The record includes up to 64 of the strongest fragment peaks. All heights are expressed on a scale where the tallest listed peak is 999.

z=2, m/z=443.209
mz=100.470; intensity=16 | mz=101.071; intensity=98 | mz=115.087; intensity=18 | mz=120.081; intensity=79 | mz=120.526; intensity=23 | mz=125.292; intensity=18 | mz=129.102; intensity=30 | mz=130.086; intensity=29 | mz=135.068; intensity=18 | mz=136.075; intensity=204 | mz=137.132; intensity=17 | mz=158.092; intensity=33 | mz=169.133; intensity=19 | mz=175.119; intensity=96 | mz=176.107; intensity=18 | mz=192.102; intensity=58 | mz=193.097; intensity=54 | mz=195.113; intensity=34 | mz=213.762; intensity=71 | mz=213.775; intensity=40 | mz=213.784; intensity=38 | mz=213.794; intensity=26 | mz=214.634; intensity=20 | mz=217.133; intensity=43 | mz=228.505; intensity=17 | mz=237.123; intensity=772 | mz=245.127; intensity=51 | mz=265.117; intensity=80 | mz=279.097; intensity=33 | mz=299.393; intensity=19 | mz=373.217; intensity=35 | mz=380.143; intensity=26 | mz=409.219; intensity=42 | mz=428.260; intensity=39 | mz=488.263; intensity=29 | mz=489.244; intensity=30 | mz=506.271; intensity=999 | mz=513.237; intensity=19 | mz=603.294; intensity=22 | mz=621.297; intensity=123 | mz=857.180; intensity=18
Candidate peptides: {"TYDPFSR": "98%"}
Modified residues: none
Molecular formula: C40H56N10O13
Calculated monoisotopic mass: 884.4028 Da
Cleavages seen: 4 of 6
Protein: CCAAT/enhancer-binding protein zeta (Cebpz, P53569)
Residues: 696-702
Species: Mus musculus
Measured neutral mass: 884.403 Da
Order not shown by the fragments: T1-Y2, F5-S6
Interpreted peaks: y4 = 506.271 | a2 = 237.123 | imm Y = 136.075 | y5 = 621.297 | y1 = 175.119 | b2 = 265.117 | imm F = 120.081 | y2-NH3 = 245.127 | y3 = 409.219 | internal YD = 279.097 | y1-NH3 = 158.092 | y4-NH3 = 489.244 | y4-H2O = 488.263 | b3 = 380.143

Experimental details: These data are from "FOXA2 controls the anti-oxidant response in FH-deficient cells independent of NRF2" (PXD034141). Material from Mus musculus was analysed. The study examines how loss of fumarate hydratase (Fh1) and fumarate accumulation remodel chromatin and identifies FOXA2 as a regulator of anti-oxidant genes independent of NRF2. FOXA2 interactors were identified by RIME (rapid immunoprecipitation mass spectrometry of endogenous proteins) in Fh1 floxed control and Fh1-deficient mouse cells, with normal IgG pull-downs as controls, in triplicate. Recorded for this sample: strain: Fh1-/- clone 1 cell line; material: cells; genotype: Fh1 knockout; time: 48 hours culture; extract: RIME immunoprecipitation, on-bead tryptic digest. Digestion of the proteins employed trypsin. Setup: Q Exactive HF, HCD.